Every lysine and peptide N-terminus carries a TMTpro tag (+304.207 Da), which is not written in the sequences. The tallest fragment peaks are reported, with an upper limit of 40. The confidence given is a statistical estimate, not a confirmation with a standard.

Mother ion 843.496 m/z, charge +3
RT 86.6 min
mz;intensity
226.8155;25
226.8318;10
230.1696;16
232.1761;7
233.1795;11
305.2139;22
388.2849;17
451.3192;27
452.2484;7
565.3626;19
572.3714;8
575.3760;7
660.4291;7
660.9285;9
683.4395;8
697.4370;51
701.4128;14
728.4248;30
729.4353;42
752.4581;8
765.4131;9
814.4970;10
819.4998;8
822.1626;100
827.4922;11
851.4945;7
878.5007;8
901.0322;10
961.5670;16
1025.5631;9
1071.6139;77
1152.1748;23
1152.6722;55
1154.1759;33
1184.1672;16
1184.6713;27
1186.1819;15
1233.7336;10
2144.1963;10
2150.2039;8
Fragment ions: 451.3192 is y1, 565.3626 is y2, 728.4248 is y3, 827.4922 is y4, 1071.6139 is y6, 752.4581 is y7++, 452.2484 is b1, 765.4131 is b4, 878.5007 is b5, 1025.5631 is b6, 729.4353 is b7++, 851.4945 is b9++, 901.0322 is b10++, 572.3714 is b3-CH4SO, 701.4128 is b4-CH4SO, 814.4970 is b5-CH4SO, 961.5670 is b6-CH4SO, 822.1626 is parent-CH4SO+++, 305.2139 is intact tag
Top candidate: M[+15.9949]ALELFKPFVYNK - high
PTMs: oxidation on M1; Elemental formula: C102[13C]21H193N19[15N]6O28S; Intensity explained: 54%; Bond coverage: 9 of 12; Source protein: DNA-directed RNA polymerase subunit beta' (rpoC, Q6MJ10); Species: Bdellovibrio bacteriovorus; Residues the ladder does not order: A2-E4, P8-F9

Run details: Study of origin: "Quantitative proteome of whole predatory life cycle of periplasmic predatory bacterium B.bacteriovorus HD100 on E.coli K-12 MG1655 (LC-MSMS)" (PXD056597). Species of origin: Bdellovibrio bacteriovorus HD100. Recorded for this sample: strain: HD100 and K-12 MG1655; material: cell pellet; genotype: wild type; medium: Ca/HEPES buffer. Digested with trypsin. Analysis was carried out on Orbitrap Fusion Lumos.